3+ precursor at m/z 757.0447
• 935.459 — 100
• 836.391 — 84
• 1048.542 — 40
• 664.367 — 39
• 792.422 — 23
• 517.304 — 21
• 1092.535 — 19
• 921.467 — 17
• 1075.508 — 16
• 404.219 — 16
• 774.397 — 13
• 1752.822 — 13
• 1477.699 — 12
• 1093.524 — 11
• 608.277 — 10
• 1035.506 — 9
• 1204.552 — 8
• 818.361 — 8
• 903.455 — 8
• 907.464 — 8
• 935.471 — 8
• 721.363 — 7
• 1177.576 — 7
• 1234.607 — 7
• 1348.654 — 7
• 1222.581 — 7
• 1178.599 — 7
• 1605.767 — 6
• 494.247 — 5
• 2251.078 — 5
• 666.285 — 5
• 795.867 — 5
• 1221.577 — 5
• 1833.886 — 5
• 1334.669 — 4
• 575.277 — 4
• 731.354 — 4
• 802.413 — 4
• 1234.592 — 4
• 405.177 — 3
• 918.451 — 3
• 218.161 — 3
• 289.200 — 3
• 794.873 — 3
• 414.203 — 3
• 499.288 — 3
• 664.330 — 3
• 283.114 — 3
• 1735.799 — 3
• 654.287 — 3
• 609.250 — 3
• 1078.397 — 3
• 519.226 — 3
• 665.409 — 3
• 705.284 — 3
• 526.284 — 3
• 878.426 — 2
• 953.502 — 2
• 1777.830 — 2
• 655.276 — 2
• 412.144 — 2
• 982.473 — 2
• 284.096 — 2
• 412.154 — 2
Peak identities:
608.277 b5
721.363 b6
1075.508 y10-H2O
1093.524 y10
1204.552 y11-H2O
1222.581 y11
1833.886 b16-NH3
Sequence: [+57.0215]-LGEHNINVLEGNEQFVNSAK
Match probability: 35%

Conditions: The sample was prepared from Mus musculus. Sample details: material: zona pellucida from MII oocytes. Digestion was done with trypsin.